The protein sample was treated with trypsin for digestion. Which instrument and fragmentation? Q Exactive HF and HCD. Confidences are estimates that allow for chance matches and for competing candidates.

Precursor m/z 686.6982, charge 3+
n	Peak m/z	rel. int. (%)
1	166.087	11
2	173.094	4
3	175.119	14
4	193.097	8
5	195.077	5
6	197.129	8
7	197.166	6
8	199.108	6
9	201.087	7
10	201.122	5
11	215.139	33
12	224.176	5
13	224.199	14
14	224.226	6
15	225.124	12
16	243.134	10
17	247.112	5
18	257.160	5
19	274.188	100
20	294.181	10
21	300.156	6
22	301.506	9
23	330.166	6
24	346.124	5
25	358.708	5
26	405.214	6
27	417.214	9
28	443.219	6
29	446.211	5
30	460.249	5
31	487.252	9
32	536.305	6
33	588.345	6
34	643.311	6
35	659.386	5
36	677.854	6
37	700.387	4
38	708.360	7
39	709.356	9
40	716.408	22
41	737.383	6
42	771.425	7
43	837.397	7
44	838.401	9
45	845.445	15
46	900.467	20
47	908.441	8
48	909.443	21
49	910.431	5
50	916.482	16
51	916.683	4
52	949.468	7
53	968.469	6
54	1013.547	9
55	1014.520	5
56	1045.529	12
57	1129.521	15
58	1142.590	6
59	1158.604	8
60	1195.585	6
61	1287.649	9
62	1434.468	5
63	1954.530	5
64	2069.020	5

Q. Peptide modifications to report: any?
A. No reportable modification.

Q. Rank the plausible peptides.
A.
1. KLETDLAELEAEGAKADVR	99%

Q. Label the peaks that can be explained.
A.
- 175.12: y1 +R
- 274.19: y2 +V
- 460.25: y4 +AD
- 588.35: y5 +K
- 659.39: y6 +A
- 716.41: y7 +G
- 358.71: y7^2
- 845.45: y8 +E
- 916.48: y9 +A
- 1045.53: y10 +E
- 1158.60: y11 +L
- 1287.65: y12 +E
- 700.39: b6
- 771.43: b7 +A
- 900.47: b8 +E
- 1013.55: b9 +L
- 1142.59: b10 +E
- 257.16: y2-NH3
- 443.22: y4-NH3
- 224.18: b2-H2O
- 173.09: int AE-CO
- 201.09: int AE
- 330.17: int TDL
- 346.12: int ETD
Further peaks fit a co-eluting peptide: ELGYAEGDIEFK, charge 2, m/z 685.83; its peaks: b2 243.13, y2 294.18, b3 300.16, y4 536.31, y6 708.36, y7 837.40, y8 908.44